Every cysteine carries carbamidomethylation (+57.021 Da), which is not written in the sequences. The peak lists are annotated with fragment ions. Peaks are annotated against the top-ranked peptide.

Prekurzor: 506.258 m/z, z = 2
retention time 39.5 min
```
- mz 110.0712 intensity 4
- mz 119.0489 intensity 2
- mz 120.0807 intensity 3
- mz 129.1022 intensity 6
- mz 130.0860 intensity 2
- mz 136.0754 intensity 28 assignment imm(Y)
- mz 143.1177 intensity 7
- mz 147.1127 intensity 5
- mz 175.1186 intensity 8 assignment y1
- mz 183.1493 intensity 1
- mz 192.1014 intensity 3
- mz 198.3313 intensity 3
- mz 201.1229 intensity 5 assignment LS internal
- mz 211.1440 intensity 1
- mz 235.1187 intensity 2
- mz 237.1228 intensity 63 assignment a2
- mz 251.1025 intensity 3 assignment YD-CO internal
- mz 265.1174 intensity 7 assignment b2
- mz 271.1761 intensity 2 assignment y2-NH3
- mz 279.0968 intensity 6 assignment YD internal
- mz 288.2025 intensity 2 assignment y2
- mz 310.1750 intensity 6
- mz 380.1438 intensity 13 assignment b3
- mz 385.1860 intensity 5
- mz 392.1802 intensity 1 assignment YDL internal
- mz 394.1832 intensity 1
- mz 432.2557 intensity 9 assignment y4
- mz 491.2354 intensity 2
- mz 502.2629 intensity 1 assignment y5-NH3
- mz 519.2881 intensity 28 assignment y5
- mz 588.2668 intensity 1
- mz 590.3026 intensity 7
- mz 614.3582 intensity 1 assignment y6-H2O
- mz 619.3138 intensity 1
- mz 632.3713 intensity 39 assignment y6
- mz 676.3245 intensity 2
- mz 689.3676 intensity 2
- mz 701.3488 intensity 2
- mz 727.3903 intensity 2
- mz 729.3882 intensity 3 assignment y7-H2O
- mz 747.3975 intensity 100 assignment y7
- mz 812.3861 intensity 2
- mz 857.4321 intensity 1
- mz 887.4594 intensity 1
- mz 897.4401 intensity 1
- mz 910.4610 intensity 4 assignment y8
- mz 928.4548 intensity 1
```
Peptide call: TYDLSGSIR
Conf.: 99%
Modifications: none
Monoisotopic mass: 1010.5033 Da
Explained intensity: 81%
Cleavages seen: 7 of 8
From protein: 40S ribosomal protein S21 (G4VQS2)
Protein positions: 53-61
Taxon: Schistosoma mansoni
Measured neutral mass: 1010.501 Da
Further peaks fit a co-eluting peptide: VPHNAAVQIYDYK/3 at m/z 506.60, with y1 147.1127, y2 310.1750, y4 588.2668, b6 590.3026, b7 689.3676, y5 701.3488

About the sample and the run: The sample was sourced from Schistosoma mansoni. Protease: trypsin. MS used: Q Exactive HF.